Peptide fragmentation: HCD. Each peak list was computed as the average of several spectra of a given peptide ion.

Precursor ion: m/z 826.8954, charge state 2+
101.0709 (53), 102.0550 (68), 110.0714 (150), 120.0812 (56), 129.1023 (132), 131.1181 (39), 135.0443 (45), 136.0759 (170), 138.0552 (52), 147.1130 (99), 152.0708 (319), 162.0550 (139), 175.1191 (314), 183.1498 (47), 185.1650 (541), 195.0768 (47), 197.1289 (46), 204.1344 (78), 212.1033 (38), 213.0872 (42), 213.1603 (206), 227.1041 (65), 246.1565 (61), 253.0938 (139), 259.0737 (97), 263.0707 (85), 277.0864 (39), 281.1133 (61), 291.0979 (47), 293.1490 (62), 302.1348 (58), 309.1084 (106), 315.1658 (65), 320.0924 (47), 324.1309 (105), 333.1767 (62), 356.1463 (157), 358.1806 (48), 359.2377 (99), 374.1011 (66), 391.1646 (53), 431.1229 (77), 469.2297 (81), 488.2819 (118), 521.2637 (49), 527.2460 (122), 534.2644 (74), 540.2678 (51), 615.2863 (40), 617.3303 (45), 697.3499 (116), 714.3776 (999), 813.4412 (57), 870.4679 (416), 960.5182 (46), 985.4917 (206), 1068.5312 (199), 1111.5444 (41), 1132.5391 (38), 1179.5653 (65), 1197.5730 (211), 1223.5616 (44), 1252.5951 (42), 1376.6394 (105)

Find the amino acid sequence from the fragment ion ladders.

The precursor ion at m/z 826.8954 carries charge 2+, so its neutral mass is 1651.776 Da.

Reading from the C-terminal end, the y series starts at water plus a proton (19.018):
y1 175.1191: +156.1013 = R
y2 246.1565: +71.0374 = A
y3 359.2377: +113.0812 = L/I
y4 488.2819: +129.0442 = E
y5 617.3303: +129.0484 = E
y6 714.3776: +97.0473 = P
y7 813.4412: +99.0636 = V
y8 870.4679: +57.0267 = G
y9 985.4917: +115.0238 = D
y10 1132.5391: +147.0474 = M(+15.99)
Delta (MH+ - last y): 520.24 = residues left unassigned

The b series is read from the N-terminus and starts from a proton (1.007):
b2 213.1603: +212.1530 = perhaps L/I + V (order unknown)
b 521.2637: +308.1034 = residues left unassigned

Sequence with mass gaps: <gap 212.1530><gap 308.1034>M[+15.9949]DGVPEELAR. I and L are not distinguished.

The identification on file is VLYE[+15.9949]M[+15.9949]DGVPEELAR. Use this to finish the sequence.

VL weighs 212.152, for the gap of 212.1530.
YE[+15.9949] weighs 308.101, for the gap of 308.1034.
Calculated mass 1651.776 Da; observed 1651.776 Da.

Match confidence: very high, 99%
Fragment matches:
* 102.0550 = immonium E
* 136.0759 = immonium Y
* 175.1191 = y1
* 185.1650 = a2
* 197.1289 = int VP
* 213.1603 = b2
* 227.1041 = int PE
* 246.1565 = y2
* 263.0707 = int M[+15.9949]D
* 281.1133 = int YE[+15.9949]-CO
* 291.0979 = int YE[+15.9949]-H2O
* 309.1084 = int YE[+15.9949]
* 320.0924 = int M[+15.9949]DG
* 356.1463 = int PEE
* 359.2377 = y3
* 469.2297 = int PEEL
* 488.2819 = y4
* 521.2637 = b4
* 540.2678 = int PEELA
* 617.3303 = y5
* 697.3499 = y6-NH3
* 714.3776 = y6
* 813.4412 = y7
* 870.4679 = y8
* 985.4917 = y9
* 1068.5312 = y10-CH4SO
* 1132.5391 = y10
* 1376.6394 = y12-CH4SO